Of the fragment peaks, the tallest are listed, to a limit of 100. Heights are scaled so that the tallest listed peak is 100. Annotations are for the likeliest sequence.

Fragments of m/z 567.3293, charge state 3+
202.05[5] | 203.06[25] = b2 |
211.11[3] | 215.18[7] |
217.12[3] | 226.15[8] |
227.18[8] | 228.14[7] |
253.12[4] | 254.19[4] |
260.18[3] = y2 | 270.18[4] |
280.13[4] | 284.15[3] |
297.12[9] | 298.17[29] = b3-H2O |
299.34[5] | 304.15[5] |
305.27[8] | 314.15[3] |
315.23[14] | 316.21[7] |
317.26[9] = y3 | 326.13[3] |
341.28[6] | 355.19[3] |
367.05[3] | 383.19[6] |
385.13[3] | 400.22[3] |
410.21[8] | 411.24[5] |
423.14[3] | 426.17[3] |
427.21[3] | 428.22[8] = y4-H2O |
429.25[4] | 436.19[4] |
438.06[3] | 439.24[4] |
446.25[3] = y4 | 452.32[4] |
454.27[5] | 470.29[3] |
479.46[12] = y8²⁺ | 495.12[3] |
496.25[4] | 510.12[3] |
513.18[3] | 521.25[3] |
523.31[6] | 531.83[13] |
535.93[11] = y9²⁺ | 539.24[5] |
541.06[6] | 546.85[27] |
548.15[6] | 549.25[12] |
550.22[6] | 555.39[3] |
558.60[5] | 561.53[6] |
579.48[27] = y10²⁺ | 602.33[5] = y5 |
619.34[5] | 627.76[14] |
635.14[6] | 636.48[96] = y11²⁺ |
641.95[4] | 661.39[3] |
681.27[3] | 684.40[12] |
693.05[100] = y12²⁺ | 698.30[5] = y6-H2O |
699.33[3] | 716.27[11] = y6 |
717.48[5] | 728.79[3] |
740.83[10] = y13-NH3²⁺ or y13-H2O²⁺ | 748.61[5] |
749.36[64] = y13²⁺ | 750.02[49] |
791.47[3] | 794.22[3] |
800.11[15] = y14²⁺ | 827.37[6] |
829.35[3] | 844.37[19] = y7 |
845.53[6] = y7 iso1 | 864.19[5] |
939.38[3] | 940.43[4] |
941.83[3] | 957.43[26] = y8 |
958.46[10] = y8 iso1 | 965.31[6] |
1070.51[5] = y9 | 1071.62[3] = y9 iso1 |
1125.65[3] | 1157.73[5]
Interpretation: TTLLNSILQNREGLK
Estimated confidence: 0.99
Mods: none
Formula: C73H130N22O24
Calculated monoisotopic mass: 1698.9628 Da
Precursor error: +1.9 ppm
Intensity explained: 53%
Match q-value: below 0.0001
Source protein: Zinc chaperone YciC (yciC, P94400)
Position in protein: 18-32
Organism: Bacillus subtilis
Order not shown by the fragments: L14-K15

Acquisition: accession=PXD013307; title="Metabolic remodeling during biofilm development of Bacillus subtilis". The sample derives from Bacillus subtilis subsp. subtilis NCIB 3610 = ATCC 6051 = DSM 10. Conditions of this sample: strain: NCIB 3610; material: pellicle biofilm cells; time: 28 h. Digestion was done with trypsin. MS/MS fragmentation: HCD. Fragment masses are of low resolution, good to about 0.5 m/z.